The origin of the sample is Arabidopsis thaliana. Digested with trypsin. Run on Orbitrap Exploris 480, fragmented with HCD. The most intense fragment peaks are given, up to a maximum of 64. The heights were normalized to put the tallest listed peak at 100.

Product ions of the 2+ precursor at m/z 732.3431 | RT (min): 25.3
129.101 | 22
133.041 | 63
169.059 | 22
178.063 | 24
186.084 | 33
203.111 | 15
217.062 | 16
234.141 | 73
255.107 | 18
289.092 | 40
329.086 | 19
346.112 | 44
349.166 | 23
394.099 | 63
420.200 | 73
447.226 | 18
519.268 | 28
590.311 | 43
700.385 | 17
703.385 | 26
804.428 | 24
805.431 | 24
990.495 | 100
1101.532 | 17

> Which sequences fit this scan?
ANC(cam)QGETLAVADSK (99%)

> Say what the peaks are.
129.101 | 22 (y1-H2O)
133.041 | 63 (imm. C(cam))
169.059 | 22 (b2-NH3)
178.063 | 24 (none)
186.084 | 33 (b2)
203.111 | 15 (none)
217.062 | 16 (none)
234.141 | 73 (y2)
255.107 | 18 (none)
289.092 | 40 (internal C(cam)Q)
329.086 | 19 (b3-NH3)
346.112 | 44 (b3)
349.166 | 23 (y3)
394.099 | 63 (none)
420.200 | 73 (y4)
447.226 | 18 (none)
519.268 | 28 (y5)
590.311 | 43 (none)
700.385 | 17 (none)
703.385 | 26 (y7)
804.428 | 24 (y8)
805.431 | 24 (y8+i)
990.495 | 100 (y10)
1101.532 | 17 (y11-NH3)